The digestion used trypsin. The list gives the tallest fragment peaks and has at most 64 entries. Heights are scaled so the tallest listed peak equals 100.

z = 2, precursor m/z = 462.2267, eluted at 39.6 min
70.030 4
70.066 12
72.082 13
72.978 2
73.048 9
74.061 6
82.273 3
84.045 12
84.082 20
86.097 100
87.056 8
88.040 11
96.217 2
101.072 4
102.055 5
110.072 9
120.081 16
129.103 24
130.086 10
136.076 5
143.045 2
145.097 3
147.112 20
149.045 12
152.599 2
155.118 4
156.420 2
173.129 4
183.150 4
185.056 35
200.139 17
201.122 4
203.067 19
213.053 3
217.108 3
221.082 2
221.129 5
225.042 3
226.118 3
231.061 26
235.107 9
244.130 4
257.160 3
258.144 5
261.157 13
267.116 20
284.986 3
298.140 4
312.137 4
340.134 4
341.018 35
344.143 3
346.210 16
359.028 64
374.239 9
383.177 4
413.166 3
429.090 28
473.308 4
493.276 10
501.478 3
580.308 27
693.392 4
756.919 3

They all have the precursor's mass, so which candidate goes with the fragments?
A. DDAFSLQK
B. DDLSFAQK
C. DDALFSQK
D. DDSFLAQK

Candidate B: DDLSFAQK. Matched b and y ions by option: 3 for A, 7 for B, 3 for C and 4 for D.

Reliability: 99%
Identified fragments: y1 147.112 | y3 346.210 | y4 493.276 | y5 580.308 | y6 693.392 | b2 231.061 | b3 344.143 | y1-H2O 129.103 | y1-NH3 130.086 | y2-H2O 257.160 | y2-NH3 258.144 | b2-H2O 213.053 | b4-H2O 413.166 | a1 88.040 | a2 203.067 | Q-NH3 immonium 84.045 | K-NH3 immonium 84.082 | L/I immonium 86.097 | Q immonium 101.072 | F immonium 120.081